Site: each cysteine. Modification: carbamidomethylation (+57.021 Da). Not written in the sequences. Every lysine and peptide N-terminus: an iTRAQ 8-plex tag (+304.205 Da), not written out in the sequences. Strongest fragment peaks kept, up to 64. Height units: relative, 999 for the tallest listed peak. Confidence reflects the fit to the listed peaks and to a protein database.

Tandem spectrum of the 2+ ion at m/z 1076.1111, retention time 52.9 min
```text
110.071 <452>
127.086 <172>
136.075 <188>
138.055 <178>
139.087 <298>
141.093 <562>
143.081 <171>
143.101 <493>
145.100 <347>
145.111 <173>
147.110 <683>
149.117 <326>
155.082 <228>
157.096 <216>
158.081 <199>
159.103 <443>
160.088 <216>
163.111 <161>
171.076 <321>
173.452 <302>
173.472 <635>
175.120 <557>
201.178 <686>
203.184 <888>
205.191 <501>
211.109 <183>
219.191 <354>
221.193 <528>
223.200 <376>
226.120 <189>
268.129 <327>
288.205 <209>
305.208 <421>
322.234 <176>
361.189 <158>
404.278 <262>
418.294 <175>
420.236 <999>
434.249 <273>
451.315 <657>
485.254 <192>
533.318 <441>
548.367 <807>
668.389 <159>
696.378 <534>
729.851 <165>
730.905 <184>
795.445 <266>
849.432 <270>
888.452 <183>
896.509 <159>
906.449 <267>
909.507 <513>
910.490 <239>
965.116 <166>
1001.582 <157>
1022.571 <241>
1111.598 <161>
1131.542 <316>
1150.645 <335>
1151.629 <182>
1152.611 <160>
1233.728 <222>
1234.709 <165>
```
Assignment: DLYVNIQPVQEPK
Conf.: very strong
Molecular formula: C84[13C]14H159N23[15N]2O28 | Theoretical neutral mass: 2150.2197 Da | Mass error: -5.6 ppm | Explained intensity: 25% | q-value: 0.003 | Precursor neutral mass: 2150.208 Da | Order not fixed by the main ion series: N5-I6, P8-E11
Ion assignments: {"420.236": "b1", "548.367": "y2", "451.315": "y1", "696.378": "b3", "533.318": "b2", "305.208": "cleaved tag", "1150.645": "b7", "795.445": "b4", "1022.571": "b6", "136.075": "imm. Y", "668.389": "a3", "1001.582": "y6"}

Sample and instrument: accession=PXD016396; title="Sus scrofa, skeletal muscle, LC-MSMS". The origin of the sample is Sus scrofa domesticus. Proteolytic enzyme: trypsin. Note that the data were acquired on Orbitrap Fusion with HCD fragmentation.